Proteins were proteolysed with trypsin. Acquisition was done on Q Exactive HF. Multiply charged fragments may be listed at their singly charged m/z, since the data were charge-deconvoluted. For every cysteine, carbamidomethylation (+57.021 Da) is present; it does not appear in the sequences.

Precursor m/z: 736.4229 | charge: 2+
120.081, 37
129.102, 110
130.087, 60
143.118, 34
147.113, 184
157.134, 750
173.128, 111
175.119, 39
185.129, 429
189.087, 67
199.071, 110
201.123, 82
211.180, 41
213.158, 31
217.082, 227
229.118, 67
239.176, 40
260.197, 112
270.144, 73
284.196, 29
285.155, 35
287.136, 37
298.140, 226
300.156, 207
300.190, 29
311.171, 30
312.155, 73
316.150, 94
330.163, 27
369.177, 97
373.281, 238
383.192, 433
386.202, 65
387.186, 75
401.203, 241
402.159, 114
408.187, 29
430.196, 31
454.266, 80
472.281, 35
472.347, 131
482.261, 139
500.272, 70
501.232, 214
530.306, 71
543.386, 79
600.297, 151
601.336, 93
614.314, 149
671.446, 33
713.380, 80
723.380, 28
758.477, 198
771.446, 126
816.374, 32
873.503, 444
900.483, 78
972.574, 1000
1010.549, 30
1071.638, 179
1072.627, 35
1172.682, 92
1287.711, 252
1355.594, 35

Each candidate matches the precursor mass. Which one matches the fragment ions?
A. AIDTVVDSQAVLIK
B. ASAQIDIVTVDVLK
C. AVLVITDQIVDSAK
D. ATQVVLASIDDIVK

Option: A; peptide: AIDTVVDSQAVLIK. Matched fragment ions of the b and y series: 16 for A, 2 for B, 2 for C and 2 for D.

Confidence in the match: 0.99
Fragment ions: 129.102 [y1-H2O+], 130.087 [y1-NH3+], 147.113 [y1+], 157.134 [a2+], 173.128 [TV-CO internal], 185.129 [b2+], 189.087 [DT-CO internal], 199.071 [DT-H2O internal], 201.123 [TV internal], 213.158 [VL internal], 217.082 [DT internal], 229.118 [ID internal], 260.197 [y2+], 284.196 [AVL internal], 287.136 [SQA internal], 298.140 [DTV-H2O internal], 300.156 [b3+], 300.190 [TVV internal], 316.150 [DTV internal], 373.281 [y3+], 383.192 [b4-H2O+], 386.202 [SQAV internal], 401.203 [b4+], 402.159 [DSQA internal], 430.196 [VDSQ internal], 472.347 [y4+], 482.261 [b5-H2O+], 500.272 [b5+], 543.386 [y5+], 671.446 [y6+], 758.477 [y7+], 873.503 [y8+], 972.574 [y9+], 1071.638 [y10+], 1172.682 [y11+], 1287.711 [y12+]